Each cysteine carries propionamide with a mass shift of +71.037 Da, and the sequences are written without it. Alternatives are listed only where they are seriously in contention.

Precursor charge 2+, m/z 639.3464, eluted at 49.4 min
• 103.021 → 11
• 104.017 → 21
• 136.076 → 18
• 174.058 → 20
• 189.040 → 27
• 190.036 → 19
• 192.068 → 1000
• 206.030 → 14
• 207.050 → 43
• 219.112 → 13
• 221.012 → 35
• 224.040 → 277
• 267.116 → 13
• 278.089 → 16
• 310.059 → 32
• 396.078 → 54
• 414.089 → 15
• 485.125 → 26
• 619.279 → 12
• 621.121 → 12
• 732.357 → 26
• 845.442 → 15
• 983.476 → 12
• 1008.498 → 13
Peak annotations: 619.28 y6; 732.36 y7 +L; 845.44 y8 +I; 1008.50 y9 +Y; 136.08 immonium Y
Putative IDs:
  VGIYILSNGEGR, 90%
Error: +0.5 ppm | Matched intensity: 5% | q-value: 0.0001 | Source protein: Serine protease 23 (Prss23, Q9D6X6) | Position in protein: 100-111 | Taxon: Mus musculus | Observed mass: 1276.678 Da

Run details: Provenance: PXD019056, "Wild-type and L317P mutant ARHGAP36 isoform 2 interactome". Sample organism: Mus musculus. The sample: strain: NIH-3T3; material: fibroblast cells; treatment: retroviral transduction of ARHGAP36-LAP; time: 24 hours after transduction; medium: DMEM with 10% calf serum; extract: LAP tandem affinity purification (anti-GFP and S-protein beads), on-bead digest. Protease: trypsin.